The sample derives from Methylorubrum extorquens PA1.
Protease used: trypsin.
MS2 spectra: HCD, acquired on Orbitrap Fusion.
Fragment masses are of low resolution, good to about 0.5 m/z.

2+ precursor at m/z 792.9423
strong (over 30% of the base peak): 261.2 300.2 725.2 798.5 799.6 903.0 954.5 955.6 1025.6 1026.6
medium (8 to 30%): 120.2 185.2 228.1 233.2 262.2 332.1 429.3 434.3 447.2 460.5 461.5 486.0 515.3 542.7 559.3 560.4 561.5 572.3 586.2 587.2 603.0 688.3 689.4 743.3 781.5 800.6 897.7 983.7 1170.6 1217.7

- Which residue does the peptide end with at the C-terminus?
  Arginine, symbol R.

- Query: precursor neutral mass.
  The neutral mass is 1583.870 Da, from (m/z − 1.00728) × 2.

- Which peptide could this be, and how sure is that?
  {"FLAEVAGVPDLGAIGR": 0.99}

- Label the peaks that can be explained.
  233.2 [a2]; 261.2 [b2]; 332.1 [b3]; 586.2 [y6]; 688.3 [b7]; 781.5 [y8-NH3]; 798.5 [y8]; 799.6 [y8 iso1]; 897.7 [y9]; 954.5 [y10]; 955.6 [y10 iso1]; 1025.6 [y11]

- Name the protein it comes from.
  NADH-quinone oxidoreductase (KEC54_06145, A0AAX3WHX7), residues 163 to 178; number of other genes with the same peptide: 1.

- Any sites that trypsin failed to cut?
  It has none.

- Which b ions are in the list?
  b2, b3 and b7.